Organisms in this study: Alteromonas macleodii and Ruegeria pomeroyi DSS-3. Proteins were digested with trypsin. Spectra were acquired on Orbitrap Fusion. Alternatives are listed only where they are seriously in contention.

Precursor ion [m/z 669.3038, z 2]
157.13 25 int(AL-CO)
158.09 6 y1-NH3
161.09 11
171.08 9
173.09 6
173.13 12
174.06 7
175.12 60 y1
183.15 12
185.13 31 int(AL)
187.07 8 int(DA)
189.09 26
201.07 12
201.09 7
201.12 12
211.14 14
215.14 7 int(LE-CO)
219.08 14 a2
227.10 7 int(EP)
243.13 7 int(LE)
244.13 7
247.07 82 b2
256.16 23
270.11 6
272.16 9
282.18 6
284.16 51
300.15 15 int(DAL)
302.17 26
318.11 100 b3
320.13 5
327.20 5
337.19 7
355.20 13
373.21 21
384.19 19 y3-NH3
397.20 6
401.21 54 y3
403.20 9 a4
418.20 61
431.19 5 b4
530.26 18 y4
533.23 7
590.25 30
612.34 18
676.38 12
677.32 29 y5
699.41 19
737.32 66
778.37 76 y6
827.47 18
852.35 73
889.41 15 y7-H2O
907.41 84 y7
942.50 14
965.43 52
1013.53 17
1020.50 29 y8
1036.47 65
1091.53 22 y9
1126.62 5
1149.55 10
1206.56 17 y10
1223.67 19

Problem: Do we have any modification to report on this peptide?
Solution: Modifications to report: none.

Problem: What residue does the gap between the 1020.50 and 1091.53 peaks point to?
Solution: Difference 71.03, in line with alanine (A) (residue mass 71.04).

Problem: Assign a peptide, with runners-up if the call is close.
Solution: MDALETFEPER (high)
Further peaks fit a co-eluting peptide: TSIALDFGDAGDR, 2+, precursor 669.32. Ions: 189.09 = b2 | 302.17 = b3 | 373.21 = b4 | 418.20 = y4 | 533.23 = y5 | 590.25 = y6 | 737.32 = y7 | 852.35 = y8 | 965.43 = y9 | 1036.47 = y10 | 1149.55 = y11